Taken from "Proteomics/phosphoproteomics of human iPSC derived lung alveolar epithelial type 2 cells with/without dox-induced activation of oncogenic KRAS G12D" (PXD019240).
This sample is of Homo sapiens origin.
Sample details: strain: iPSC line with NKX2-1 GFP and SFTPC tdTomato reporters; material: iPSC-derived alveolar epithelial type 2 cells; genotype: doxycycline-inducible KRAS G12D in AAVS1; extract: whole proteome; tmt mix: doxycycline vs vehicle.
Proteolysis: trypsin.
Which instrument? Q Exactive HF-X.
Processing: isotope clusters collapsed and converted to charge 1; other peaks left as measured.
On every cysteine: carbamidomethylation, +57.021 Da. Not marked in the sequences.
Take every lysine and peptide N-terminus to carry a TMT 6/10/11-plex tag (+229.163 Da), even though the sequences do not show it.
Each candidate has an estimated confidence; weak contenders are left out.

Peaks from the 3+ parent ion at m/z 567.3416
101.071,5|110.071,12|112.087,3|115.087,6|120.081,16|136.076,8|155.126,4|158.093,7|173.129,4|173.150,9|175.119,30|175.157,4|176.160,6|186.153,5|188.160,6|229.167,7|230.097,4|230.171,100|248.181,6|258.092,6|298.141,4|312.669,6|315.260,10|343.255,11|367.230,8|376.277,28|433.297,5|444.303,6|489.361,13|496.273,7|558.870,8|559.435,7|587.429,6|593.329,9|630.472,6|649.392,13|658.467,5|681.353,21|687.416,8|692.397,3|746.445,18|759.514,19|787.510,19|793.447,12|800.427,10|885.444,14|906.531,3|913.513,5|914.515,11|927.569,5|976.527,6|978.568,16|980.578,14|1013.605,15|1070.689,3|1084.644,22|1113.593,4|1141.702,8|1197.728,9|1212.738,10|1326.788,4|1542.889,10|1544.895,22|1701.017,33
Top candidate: KAEPEALQSLR
Certainty: almost certain, 99%
Could also be: none
Molecular formula: C69[13C]8H132N18[15N]2O22
Error: -0.3 ppm
Matched intensity: 38%
Bond coverage: 7 of 10
Taxon: Homo sapiens
Precursor neutral mass: 1699.003 Da
Residues whose order the peaks leave open: P4-E5, Q8-L10
Ion assignments:
m/z 175.12: y1
m/z 687.42: y6
m/z 913.51: y8
m/z 1113.59: y10
m/z 587.43: b1
m/z 658.47: b2
m/z 787.51: b3
m/z 1013.61: b5
m/z 1084.64: b6
m/z 1197.73: b7
m/z 158.09: y1-NH3
m/z 559.44: a1
m/z 630.47: a2
m/z 759.51: a3
m/z 298.14: int(AEP)
m/z 101.07: Imm-Q
m/z 112.09: Imm-R-NH3
m/z 230.17: cleaved tag